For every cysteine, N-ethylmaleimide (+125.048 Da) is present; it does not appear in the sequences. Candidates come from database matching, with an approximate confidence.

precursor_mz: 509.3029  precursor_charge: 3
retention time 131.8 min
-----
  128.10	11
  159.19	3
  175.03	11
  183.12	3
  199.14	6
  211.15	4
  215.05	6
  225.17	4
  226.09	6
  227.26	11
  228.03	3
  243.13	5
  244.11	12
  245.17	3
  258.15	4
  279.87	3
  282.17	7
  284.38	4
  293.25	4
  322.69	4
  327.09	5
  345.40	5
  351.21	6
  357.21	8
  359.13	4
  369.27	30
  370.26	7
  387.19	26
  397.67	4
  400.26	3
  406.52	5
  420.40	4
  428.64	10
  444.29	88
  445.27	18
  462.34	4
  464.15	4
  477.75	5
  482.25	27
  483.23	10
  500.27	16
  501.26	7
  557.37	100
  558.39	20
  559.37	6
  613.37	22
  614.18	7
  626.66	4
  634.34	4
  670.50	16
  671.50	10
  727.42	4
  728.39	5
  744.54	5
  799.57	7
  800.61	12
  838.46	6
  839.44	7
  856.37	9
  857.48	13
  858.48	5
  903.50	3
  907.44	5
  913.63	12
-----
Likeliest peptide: (+42.01)-ISGSILNELIGLVR (moderate)
Precursor neutral mass: 1524.887 Da
Fragment matches: 175.03 [y1], 444.29 [y4], 557.37 [y5], 670.50 [y6], 799.57 [y7], 400.26 [y7++], 913.63 [y8], 243.13 [b2], 500.27 [b5], 613.37 [b6], 727.42 [b7], 856.37 [b8], 428.64 [b8++], 369.27 [y3-H2O], 225.17 [b2-H2O], 282.17 [b3-H2O], 482.25 [b5-H2O], 838.46 [b8-H2O], 839.44 [b8-NH3], 128.10 [a1], 387.19 [b4 or y3], 445.27 [y4 iso1], 483.23 [b5-H2O iso1], 501.26 [b5 iso1], 558.39 [y5 iso1], 614.18 [b6 iso1]

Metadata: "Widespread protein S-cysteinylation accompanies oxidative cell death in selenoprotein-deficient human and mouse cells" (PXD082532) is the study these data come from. The study covers Homo sapiens and Mus musculus. Experimental condition: extract: in-gel tryptic digest. The digest was prepared with trypsin. The peptide ions were fragmented by HCD; the mass spectrometer was Orbitrap Fusion Lumos. Low-resolution MS/MS; allow 0.5 m/z on fragment masses.